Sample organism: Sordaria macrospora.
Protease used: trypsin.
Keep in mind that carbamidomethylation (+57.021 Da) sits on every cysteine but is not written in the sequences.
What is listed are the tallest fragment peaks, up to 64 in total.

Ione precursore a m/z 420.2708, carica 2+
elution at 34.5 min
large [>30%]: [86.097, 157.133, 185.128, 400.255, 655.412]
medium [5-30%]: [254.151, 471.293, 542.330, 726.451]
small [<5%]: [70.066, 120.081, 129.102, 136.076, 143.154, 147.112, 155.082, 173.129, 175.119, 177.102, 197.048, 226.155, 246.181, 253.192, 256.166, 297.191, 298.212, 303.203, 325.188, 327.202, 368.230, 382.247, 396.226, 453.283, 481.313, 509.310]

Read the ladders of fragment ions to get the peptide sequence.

The precursor appears at m/z 420.2708 with charge 2+; its neutral mass is 838.527 Da.

The y ions, taken from the C-terminus, build up from water plus a proton (19.018):
y1 147.112: +128.094 = K
y2 246.181: +99.069 = V
y3 303.203: +57.022 = G
y4 400.255: +97.052 = P
y5 471.293: +71.038 = A
y6 542.330: +71.037 = A
y7 655.412: +113.082 = L/I
y8 726.451: +71.039 = A
Final y -> MH+: 113.08 = L/I

b ladder, starting at 1.007 for a proton, read from the N-terminus:
b2 185.128: +184.121 = a gap that could be A + L/I
b3 298.212: +113.084 = L/I

Assigned peptide LALAAPGVK, theoretical mass 838.528 Da. The mass differences alone cannot distinguish L from I.

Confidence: 99%
Labelled peaks:
147.112  y1
246.181  y2
303.203  y3
400.255  y4
471.293  y5
542.330  y6
655.412  y7
726.451  y8
185.128  b2
298.212  b3
129.102  y1-H2O
382.247  y4-H2O
157.133  a2
155.082  int. PG
254.151  int. PGV
256.166  int. ALA
325.188  int. APGV
327.202  int. ALAA
70.066  imm P
86.097  imm L/I